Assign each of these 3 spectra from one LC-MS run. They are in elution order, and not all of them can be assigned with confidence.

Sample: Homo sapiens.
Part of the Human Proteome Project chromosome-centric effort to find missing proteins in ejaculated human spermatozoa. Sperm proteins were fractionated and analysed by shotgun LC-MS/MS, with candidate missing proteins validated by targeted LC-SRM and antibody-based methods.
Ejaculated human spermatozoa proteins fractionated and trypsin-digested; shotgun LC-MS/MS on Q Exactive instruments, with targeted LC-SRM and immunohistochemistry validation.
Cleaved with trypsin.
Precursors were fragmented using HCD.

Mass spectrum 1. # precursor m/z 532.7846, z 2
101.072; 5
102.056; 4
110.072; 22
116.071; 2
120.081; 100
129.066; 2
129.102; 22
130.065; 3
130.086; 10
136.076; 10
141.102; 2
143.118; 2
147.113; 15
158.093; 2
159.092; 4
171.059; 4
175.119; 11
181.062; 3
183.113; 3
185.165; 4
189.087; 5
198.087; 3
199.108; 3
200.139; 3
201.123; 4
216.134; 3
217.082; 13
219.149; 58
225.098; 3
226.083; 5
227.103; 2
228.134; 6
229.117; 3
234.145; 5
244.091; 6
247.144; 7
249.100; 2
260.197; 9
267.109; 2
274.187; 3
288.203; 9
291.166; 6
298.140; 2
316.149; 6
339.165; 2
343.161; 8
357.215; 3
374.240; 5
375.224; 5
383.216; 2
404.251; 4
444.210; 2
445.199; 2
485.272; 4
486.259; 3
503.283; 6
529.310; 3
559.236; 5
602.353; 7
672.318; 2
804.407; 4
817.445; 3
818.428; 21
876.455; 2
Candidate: FVSEVQ[Deamidated]NLK (confidence 60%); FVSEVQN[Deamidated]LK (confidence 40%)
Localization is not certain.
Protein: Protein FAM209B (FAM209B, Q5JX69)
Fragment assignments under the best match: F immonium = 120.081, a2 = 219.149, y1-H2O = 129.102, y7 = 818.428, y1 = 147.113, internal SE = 217.082, y1-NH3 = 130.086, y2 = 260.197, internal VQ[Deamidated]N = 343.161, b2 = 247.144, y5 = 602.353, internal VSE = 316.149, internal NL = 228.134, y4 = 503.283, internal Q[Deamidated]N = 244.091, y3 = 374.240, internal SE-CO = 189.087, y4-H2O = 485.272, internal EV-CO = 201.123, E immonium = 102.056, y4-NH3 = 486.259, internal NL-CO = 200.139, internal EV = 229.117, y3-NH3 = 357.215, internal VSE-H2O = 298.140

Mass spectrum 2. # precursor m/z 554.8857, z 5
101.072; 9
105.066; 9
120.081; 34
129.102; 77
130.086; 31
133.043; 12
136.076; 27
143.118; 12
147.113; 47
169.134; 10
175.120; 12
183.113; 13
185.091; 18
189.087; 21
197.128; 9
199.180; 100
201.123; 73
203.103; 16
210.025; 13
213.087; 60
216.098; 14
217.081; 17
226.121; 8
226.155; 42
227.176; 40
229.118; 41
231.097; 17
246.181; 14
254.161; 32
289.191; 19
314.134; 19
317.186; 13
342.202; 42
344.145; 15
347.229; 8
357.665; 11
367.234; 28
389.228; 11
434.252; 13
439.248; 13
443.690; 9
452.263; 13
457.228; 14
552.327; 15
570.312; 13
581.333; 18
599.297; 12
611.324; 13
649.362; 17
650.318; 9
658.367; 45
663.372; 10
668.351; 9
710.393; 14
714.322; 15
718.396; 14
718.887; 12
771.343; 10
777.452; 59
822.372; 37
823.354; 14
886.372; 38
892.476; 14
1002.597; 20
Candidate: LLDLDPRPTM[Oxidation]DGDPDTPKPVSFTVK (confidence 90%)
PTMs: oxidation on M10; Elemental formula: C122H196N30O41S; Protein: Cathelicidin antimicrobial peptide (CAMP, P49913)
Fragment assignments: a2 = 199.180, y1-H2O = 129.102, y7 = 777.452, y1 = 147.113, y12 2+ = 658.367, b3 = 342.202, b2 = 227.176, F immonium = 120.081, y1-NH3 = 130.086, y9 = 1002.597, internal PDT = 314.134, y5 = 581.333, b6-H2O = 649.362, y10 2+ = 552.327, internal DLD = 344.145, internal PRPTM[Oxidation]D = 714.322, y2 = 246.181, internal LDLD = 457.228, internal PRPT = 452.263, y12 3+ = 439.248, b5 = 570.312, internal PRPTM[Oxidation] = 599.297, y7 2+ = 389.228, y6-NH3 = 663.372, y3 = 347.229

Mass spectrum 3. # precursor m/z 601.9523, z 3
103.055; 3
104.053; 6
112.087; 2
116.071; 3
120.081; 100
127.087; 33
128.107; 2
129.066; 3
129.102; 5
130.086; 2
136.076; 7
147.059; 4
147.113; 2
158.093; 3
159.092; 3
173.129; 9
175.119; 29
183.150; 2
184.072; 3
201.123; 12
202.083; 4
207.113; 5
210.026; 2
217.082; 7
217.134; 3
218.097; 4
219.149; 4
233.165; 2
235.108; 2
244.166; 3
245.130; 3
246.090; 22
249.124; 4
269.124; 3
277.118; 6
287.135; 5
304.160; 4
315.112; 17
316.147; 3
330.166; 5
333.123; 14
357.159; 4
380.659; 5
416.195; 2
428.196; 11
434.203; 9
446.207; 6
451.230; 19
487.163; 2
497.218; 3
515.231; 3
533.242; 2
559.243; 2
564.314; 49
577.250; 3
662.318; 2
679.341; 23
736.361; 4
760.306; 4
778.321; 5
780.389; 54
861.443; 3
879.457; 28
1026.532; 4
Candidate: [Carbamyl]-AMSIMNSFVTDIFER (confidence 99%)
PTMs: carbamylation on the N-terminus; Elemental formula: C78H122N20O25S2; Protein: Histone H2B type 1-A (H2BC1, Q96A08)
Fragment assignments: F immonium = 120.081, y6 = 780.389, y4 = 564.314, y1 = 175.119, y7 = 879.457, y5 = 679.341, b2 = 246.090, y3 = 451.230, b3-H2O = 315.112, b3 = 333.123, internal SI = 201.123, b4-H2O = 428.196, y3-NH3 = 434.203, internal SI-CO = 173.129, internal TD = 217.082, M immonium = 104.053, b4 = 446.207, internal FE = 277.118, b7 = 778.321, internal TDI = 330.166, y2-NH3 = 287.135, internal SF-CO = 207.113, y2 = 304.160, a2 = 218.097, internal FE-CO = 249.124, y8 = 1026.532, internal NS = 202.083, b7-H2O = 760.306, y12 2+ = 736.361, y1-NH3 = 158.093, internal IM = 245.130, internal NS-H2O = 184.072, y7-H2O = 861.443, b5 = 577.250, y5-NH3 = 662.318, internal SF = 235.108, R-NH3 immonium = 112.087